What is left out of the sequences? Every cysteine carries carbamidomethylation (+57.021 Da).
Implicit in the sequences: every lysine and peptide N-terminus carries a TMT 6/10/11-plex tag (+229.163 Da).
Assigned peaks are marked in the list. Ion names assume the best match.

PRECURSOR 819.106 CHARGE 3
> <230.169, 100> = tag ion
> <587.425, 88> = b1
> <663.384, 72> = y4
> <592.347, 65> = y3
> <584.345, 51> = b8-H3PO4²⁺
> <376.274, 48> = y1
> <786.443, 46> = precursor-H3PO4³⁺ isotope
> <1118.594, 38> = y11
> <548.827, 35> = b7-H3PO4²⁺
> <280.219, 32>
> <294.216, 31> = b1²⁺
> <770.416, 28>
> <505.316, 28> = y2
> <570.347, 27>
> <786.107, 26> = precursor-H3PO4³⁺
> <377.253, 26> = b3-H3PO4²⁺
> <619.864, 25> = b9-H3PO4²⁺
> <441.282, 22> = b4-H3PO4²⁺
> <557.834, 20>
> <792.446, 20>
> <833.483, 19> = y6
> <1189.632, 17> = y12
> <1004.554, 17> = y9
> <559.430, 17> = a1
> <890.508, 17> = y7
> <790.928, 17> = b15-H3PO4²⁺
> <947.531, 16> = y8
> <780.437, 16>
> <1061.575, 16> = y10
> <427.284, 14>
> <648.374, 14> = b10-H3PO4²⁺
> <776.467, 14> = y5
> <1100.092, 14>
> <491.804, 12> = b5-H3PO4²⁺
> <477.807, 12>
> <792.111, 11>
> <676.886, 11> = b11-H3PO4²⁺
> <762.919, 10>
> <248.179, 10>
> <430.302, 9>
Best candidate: KPS[Phospho]QTGGAAGGGGGGLASEK with an M+1 precursor
Chance of being right: 0.98
Modifications: phosphorylation on S3
Molecular formula: C92[13C]12H176N26[15N]3O36P
Monoisotopic mass: 2453.2884 Da
Explained intensity: 80%
Bond coverage: 13 of 19
Protein match: SAM domain-containing protein (CHLRE_01g004550v5, A0A2K3E531)
Location: 70-89
Organism: Chlamydomonas reinhardtii
Measured neutral mass: 2454.296 Da (M+1 peak)

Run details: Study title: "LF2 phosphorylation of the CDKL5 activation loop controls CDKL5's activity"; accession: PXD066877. The sample was prepared from Chlamydomonas reinhardtii. Recorded for this sample: method: TMT 6-plex, Q Exactive Plus. For digestion, trypsin was used. The fragmentation method was HCD.